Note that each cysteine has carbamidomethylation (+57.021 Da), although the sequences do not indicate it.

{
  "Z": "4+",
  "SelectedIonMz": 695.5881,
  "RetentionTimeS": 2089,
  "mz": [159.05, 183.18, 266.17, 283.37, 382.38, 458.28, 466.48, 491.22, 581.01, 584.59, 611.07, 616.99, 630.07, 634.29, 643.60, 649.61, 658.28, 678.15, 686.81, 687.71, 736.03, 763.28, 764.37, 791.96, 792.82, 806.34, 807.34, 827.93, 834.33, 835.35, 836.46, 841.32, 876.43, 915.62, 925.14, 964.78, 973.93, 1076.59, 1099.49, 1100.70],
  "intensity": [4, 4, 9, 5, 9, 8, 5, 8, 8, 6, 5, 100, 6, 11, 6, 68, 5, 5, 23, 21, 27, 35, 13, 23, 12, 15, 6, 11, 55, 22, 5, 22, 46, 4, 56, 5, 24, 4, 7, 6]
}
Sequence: RDFTNEAPPAPLPDASAS(ph)PLSPHRR 0.40; RDFTNEAPPAPLPDASASPLS(ph)PHRR 0.40; RDFTNEAPPAPLPDAS(ph)ASPLSPHRR 0.15
The doubt is over which residue is modified.
Species: Homo sapiens
Assignments for the leading candidate: 283.37 = y4++ | 630.07 = y11++ | 736.03 = y13++ | 841.32 = y15++ | 925.14 = y17++ | 973.93 = y18++ | 649.61 = y18+++ | 634.29 = b5 | 763.28 = b6 | 382.38 = b6++ | 834.33 = b7 | 1099.49 = b10 | 581.01 = y11-H3PO4++ | 686.81 = y13-H3PO4++ | 791.96 = y15-H3PO4++ | 827.93 = y16-H3PO4++ | 806.34 = a7 | 616.99 = y17+++ or y18-H3PO4+++ | 764.37 = b6 isotope | 835.35 = b7 isotope

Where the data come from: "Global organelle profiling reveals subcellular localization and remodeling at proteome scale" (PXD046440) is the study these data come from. Species in the dataset: Homo sapiens and Human coronavirus OC43. Conditions of this sample: strain: HEK293; material: cells. Digest: trypsin. The spectra come from Orbitrap Fusion Lumos, and fragmentation was by HCD. MS2 resolution: low (0.5 m/z tolerance).